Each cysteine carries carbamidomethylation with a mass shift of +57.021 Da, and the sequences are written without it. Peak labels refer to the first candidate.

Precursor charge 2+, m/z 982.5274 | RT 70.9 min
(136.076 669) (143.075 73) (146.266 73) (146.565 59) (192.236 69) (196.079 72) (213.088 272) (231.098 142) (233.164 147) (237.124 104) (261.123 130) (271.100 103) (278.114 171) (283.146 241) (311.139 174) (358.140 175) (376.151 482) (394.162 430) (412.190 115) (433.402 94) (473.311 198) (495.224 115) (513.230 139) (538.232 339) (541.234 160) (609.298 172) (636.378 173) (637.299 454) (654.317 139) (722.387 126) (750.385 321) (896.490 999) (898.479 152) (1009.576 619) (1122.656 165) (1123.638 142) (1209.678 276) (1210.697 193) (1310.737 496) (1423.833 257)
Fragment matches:
- immonium Y, 136.076
- b2-18, 213.088
- b2, 231.098
- internal-PY, 261.123
- internal-YN, 278.114
- internal-YF-28, 283.146
- internal-YF, 311.139
- b3-18, 376.151
- b3, 394.162
- internal-TYF, 412.190
- y4, 473.311
- internal-PYYN, 538.232
- b4, 541.234
- y5, 636.378
- internal-PYYNV, 637.299
- b5, 654.317
- internal-PYYNVL, 750.385
- y7, 896.490
- y8, 1009.576
- y9, 1122.656
- y10, 1209.678
- y11, 1310.737
- y12, 1423.833
Hits:
  ETYFITSILPYYNVLK - 99%
PTMs: none | Formula: C96H142N18O26 | Mass error: +3.0 ppm | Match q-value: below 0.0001 | Observed mass: 1963.040 Da

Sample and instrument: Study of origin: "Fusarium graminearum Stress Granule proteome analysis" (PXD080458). This sample is of Fusarium graminearum origin. Stress granule-enriched fraction separated by SDS-PAGE; bands excised and trypsin digested; EASY-nLC-1000 with PepMap C18, 90 min gradient; Q Exactive, positive mode, data-dependent top-10 HCD. Sample details: extract: stress granule-enriched fraction. Peptides were produced with trypsin as the protease. Which instrument? Q Exactive.